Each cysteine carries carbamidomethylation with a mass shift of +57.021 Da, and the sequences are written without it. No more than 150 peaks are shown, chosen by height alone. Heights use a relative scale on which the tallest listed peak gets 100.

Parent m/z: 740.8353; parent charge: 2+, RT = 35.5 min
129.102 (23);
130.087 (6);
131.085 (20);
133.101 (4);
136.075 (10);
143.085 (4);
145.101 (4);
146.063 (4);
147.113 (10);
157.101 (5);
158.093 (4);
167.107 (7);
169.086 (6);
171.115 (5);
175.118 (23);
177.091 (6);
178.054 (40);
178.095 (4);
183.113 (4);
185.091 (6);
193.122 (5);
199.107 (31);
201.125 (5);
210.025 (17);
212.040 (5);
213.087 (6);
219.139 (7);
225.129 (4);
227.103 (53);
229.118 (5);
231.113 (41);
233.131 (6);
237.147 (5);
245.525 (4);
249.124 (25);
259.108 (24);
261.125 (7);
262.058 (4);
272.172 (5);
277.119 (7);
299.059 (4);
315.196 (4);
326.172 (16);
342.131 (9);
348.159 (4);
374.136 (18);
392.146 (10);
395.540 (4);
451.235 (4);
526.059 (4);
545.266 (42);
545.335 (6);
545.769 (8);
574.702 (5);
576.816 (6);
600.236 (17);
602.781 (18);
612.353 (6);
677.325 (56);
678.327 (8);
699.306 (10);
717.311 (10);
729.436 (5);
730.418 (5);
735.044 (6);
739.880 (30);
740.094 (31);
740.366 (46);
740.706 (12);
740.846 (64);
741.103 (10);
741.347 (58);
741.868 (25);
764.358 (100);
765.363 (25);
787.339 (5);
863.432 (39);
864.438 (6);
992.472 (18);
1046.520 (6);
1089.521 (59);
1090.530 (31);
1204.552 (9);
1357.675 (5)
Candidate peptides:
* EFDPEVSPEFER [0.99]
PTMs: none
Formula: C66H93N15O24
Precursor mass error: +2.9 ppm
Explained intensity: 53%
Backbone bonds with an ion: 8 of 11
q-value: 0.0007
Source protein: Uncharacterized protein (DDB_G0272502, Q8T268)
Position in protein: 185-196
Taxon: Dictyostelium discoideum
Observed mass: 1479.656 Da
Identified fragments: y1+ (175.118), y3+ (451.235), y5+ (677.325), y6+ (764.358), y7+ (863.432), y8+ (992.472), y9+ (1089.521), y9++ (545.266), y10+ (1204.552), y10++ (602.781), b2+ (277.119), b3+ (392.146), b6+ (717.311), y1-NH3+ (158.093), b2-H2O+ (259.108), b3-H2O+ (374.136), b5-H2O+ (600.236), b6-H2O+ (699.306), a2+ (249.124), internal-SP (185.091), internal-PE-CO (199.107), internal-EV-CO (201.125), internal-DP (213.087), internal-PE (227.103), internal-EV (229.118), internal-PEV (326.172), internal-DPE (342.131), y9++ M+1 (545.769), y5+ M+1 (678.327), y6+ M+1 (765.363), y7+ M+1 (864.438), y9+ M+1 (1090.530)

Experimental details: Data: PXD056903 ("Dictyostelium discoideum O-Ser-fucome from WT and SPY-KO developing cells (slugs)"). The sample was obtained from Dictyostelium discoideum. Protein cleavage by trypsin. Run on Q Exactive Plus, fragmented with HCD.